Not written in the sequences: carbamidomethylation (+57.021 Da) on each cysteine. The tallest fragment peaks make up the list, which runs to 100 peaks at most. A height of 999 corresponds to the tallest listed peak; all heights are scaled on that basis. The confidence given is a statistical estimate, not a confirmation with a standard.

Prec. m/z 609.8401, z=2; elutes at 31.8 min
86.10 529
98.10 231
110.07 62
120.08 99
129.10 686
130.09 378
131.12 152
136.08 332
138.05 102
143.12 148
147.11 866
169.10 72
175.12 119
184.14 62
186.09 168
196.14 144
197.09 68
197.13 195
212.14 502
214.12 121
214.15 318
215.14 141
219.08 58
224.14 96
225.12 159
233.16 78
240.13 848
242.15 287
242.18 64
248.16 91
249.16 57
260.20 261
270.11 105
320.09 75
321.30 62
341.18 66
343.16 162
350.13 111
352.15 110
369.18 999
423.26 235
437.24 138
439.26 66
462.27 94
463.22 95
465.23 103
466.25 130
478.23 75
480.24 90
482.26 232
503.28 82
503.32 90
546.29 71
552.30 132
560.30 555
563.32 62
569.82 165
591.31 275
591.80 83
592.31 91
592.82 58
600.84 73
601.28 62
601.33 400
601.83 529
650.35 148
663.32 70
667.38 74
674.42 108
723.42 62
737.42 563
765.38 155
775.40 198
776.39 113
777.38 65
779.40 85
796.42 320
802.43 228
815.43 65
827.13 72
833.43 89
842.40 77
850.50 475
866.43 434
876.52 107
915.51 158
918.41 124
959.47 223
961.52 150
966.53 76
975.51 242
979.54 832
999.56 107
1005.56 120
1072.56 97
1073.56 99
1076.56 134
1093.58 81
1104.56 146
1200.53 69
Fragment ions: 147.11 y1 +K, 260.20 y2 +L, 423.26 y3 +Y, 552.30 y4 +E, 737.42 y6 +KG, 850.50 y7 +L, 979.54 y8 +E, 1093.58 y9 +N, 240.13 b2 +[Delta:H(2)C(2)]-VN, 369.18 b3 +E, 482.26 b4 +L, 667.38 b6 +KG, 796.42 b7 +E, 959.47 b8 +Y, 480.24 b8^2, 1072.56 b9 +L, 129.10 y1-18, 130.09 y1-17, 242.18 y2-18, 591.31 y5-18, 961.52 y8-18, 1076.56 y9-17, 352.15 b3-17, 465.23 b4-17, 650.35 b6-17, 779.40 b7-17, 98.10 a1, 212.14 a2, 341.18 a3, 600.84 prec-18^2, 601.33 prec-17^2, 350.13 int(GEY), 463.22 int(GEYL), 478.23 int(KGEY), 86.10 immonium L/I, 136.08 immonium Y, 601.83 prec-17^2 iso1, 1073.56 b9 iso1
Candidate peptides:
- [Delta:H(2)C(2)]-VNELKGEYLK: 0.80
Neutral mass: 1217.666 Da

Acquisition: This sample is of Prevotella intermedia ATCC 25611 = DSM 20706 origin. Experimental condition: strain: ATCC 25611. Proteolytic enzyme: trypsin. What were the spectra measured on? Orbitrap Fusion Lumos.